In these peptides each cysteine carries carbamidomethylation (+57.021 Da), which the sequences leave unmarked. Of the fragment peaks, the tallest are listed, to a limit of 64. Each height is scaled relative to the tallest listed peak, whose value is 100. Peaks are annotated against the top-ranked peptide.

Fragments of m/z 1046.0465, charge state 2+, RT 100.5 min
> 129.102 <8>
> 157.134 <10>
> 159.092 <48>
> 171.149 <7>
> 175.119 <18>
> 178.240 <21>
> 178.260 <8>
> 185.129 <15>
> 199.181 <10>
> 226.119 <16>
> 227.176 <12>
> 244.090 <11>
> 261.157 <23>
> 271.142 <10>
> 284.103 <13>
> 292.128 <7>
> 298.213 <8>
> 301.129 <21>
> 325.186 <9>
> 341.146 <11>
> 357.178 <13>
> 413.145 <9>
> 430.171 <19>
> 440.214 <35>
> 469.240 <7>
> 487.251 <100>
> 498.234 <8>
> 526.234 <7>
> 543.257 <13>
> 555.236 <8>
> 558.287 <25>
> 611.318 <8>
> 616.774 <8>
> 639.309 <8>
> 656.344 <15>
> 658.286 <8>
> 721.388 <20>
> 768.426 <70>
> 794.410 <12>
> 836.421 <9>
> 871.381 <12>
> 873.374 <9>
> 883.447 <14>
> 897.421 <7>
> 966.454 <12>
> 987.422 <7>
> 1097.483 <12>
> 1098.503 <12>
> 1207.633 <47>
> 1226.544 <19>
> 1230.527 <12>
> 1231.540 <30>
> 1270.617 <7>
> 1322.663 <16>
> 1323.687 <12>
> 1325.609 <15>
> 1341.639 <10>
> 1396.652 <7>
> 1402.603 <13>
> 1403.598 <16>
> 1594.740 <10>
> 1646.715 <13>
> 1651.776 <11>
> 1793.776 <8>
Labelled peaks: [(261.157, "y2 +NK"), (487.251, "y4 +PE"), (558.287, "y5 +A"), (768.426, "y7 +PL"), (883.447, "y8 +D"), (1207.633, "y11 +PQV"), (1322.663, "y12 +D"), (227.176, "b2 +IL"), (656.344, "b5 +WNE"), (129.102, "y1-18"), (469.240, "y4-18"), (639.309, "b5-17"), (199.181, "a2"), (325.186, "PQV internal"), (341.146, "DPQ internal"), (357.178, "NEI internal"), (430.171, "WNE internal"), (440.214, "DPQV internal"), (543.257, "LWNE internal"), (159.092, "Imm-W")]
Putative peptide: ILWNEIDPQVDPLAPENK (0.99)
PTMs: none | Theoretical neutral mass: 2090.0684 Da | Precursor error: +4.8 ppm | Intensity explained: 49% | Bond coverage: 9 of 17 | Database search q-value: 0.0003

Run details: The sample under study is from Moorella thermoacetica ATCC 39073. Sample details: strain: ATCC 39073. The protease used was trypsin. Instrument = Orbitrap Fusion Lumos; fragmentation = HCD.